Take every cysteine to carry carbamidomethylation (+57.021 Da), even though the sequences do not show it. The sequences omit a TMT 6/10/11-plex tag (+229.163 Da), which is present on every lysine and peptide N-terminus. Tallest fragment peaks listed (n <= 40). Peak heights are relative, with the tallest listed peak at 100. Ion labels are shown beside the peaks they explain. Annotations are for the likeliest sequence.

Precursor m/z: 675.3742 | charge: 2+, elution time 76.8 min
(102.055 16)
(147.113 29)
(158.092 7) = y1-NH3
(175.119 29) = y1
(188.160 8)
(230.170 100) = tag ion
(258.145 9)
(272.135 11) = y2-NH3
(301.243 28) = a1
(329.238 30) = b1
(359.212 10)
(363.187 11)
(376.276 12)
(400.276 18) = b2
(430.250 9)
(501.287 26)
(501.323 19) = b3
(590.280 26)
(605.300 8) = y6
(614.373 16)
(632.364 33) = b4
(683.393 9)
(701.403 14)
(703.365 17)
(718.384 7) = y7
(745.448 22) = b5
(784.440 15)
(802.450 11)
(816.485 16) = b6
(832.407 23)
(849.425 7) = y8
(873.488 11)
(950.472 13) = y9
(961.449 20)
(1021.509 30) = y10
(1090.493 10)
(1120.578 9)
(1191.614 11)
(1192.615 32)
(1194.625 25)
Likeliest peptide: VATMLATGSNR (very high)
Modified residues: only the fixed ones
Calculated monoisotopic mass: 1348.7336 Da
Mass error: +0.2 ppm
Intensity explained: 50%
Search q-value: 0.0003
Taxon: Mus musculus
Observed mass: 1348.734 Da
Order taken from the database: T7-N10

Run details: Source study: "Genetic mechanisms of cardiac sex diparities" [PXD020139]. Taxon: Mus musculus. The sample: material: heart; mixed conditions: sexes and strains or genotypes in one TMT set; fraction: 3. enzyme=trypsin. MS instrument: Q Exactive HF | fragmentation: HCD.